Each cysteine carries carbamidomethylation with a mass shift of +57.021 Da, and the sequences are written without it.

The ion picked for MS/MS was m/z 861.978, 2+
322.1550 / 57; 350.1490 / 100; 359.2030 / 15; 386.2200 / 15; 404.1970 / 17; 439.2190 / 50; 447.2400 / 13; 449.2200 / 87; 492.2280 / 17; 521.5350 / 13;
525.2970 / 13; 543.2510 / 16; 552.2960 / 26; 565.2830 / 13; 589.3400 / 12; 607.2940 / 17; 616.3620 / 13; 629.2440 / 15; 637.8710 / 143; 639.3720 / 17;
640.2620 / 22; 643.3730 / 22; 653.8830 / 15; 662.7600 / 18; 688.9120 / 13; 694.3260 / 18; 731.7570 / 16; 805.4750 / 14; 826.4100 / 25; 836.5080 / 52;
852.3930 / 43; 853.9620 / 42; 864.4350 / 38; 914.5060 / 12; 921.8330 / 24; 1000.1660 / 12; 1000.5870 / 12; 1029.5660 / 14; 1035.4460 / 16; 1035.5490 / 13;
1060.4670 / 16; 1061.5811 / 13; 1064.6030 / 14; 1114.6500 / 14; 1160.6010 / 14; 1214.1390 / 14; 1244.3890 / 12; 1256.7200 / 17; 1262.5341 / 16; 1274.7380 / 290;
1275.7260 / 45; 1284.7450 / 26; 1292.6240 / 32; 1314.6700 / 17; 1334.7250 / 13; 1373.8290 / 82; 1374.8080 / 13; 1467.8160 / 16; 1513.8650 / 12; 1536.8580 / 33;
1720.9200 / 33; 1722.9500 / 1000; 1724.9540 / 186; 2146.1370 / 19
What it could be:
1. WYVPVKDLLGIYEK (0.99)
Mods: none | Chemical formula: C85H127N17O21 | Monoisotopic mass: 1721.9392 Da | Intensity explained: 64% | Bond coverage: 7 of 13 | Species: Homo sapiens
Peak annotations: 322.1550 a2+; 350.1490 b2+; 439.2190 y3+; 449.2200 b3+; 552.2960 y4+; 589.3400 y10++; 637.8710 y11++; 1061.5811 y9-NH3+; 1114.6500 b9+; 1256.7200 y11-H2O+; 1274.7380 y11+; 1284.7450 b11+; 1373.8290 y12+; 1536.8580 y13+; 1722.9500 parent+

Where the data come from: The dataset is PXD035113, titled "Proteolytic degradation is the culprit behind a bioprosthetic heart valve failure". Sample species: Homo sapiens. The study asks which factors drive structural valve deterioration of bioprosthetic heart valves fixed with ethylene glycol diglycidyl ether (EGDE) instead of glutaraldehyde. Proteomes of EGDE-treated bioprosthetic valves explanted because of structural valve deterioration were compared with native aortic valves excised for calcific aortic valve disease. Peptides were produced with trypsin as the protease. Source instrument: maXis.